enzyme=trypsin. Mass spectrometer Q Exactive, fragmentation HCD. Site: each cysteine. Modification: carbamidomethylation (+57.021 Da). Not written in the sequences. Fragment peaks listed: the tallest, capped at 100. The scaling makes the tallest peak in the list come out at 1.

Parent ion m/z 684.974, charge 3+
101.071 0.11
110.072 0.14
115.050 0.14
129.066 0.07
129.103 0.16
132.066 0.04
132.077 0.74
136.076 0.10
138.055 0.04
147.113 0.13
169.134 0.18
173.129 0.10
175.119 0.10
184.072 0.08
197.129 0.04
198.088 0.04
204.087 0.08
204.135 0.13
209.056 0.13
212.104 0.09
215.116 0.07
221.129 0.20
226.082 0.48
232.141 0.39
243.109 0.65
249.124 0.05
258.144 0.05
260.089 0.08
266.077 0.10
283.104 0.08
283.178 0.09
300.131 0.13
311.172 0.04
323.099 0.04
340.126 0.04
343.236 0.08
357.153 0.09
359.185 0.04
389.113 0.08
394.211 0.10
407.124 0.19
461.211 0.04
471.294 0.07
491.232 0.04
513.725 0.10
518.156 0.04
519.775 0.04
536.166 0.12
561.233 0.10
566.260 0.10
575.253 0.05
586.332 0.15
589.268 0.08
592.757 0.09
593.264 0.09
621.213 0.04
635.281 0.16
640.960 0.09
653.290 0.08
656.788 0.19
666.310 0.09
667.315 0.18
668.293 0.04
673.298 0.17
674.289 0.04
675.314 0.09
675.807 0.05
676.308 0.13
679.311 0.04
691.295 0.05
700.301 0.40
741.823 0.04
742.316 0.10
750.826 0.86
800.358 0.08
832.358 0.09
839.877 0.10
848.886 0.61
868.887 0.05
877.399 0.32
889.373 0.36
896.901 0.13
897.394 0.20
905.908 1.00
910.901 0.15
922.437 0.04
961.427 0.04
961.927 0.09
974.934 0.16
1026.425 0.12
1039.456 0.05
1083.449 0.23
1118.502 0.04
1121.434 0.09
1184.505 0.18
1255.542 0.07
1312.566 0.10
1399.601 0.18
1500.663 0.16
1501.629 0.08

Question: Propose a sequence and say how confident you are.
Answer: NQGGPVTSGATGHGNEQNDGR (confidence 0.99)

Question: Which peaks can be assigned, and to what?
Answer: 101.071 -> Imm-Q | 110.072 -> Imm-H | 115.050 -> int. GG | 129.066 -> int. GA | 169.134 -> int. PV-CO | 175.119 -> y1 | 197.129 -> int. PV | 212.104 -> int. GGP | 215.116 -> a2 | 226.082 -> b2-NH3 | 232.141 -> y2 | 243.109 -> b2 | 283.104 -> b3-NH3 | 300.131 -> b3 | 311.172 -> int. GGPV | 340.126 -> b4-NH3 | 357.153 -> b4 | 461.211 -> y4 | 513.725 -> y9++ | 589.268 -> y5 | 592.757 -> y11++ | 593.264 -> y11++ 13C | 656.788 -> y13++ | 691.295 -> y14-H2O++ | 700.301 -> y14++ | 741.823 -> y15-H2O++ | 742.316 -> y15-NH3++ | 750.826 -> y15++ | 800.358 -> y16++ | 832.358 -> y7 | 839.877 -> y17-H2O++ | 848.886 -> y17++ | 868.887 -> y18-NH3++ | 877.399 -> y18++ | 889.373 -> y8 | 896.901 -> y19-H2O++ | 897.394 -> y19-NH3++ | 905.908 -> y19++ | 961.427 -> y20-NH3++ | 961.927 -> y20-NH3++ 13C | 1083.449 -> y10 | 1184.505 -> y11 | 1255.542 -> y12 | 1312.566 -> y13 | 1399.601 -> y14

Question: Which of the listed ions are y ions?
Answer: y1, y2, y4, y5, y7, y8, y9, y10, y11, y12, y13, y14, y15, y16, y17, y18 and y19.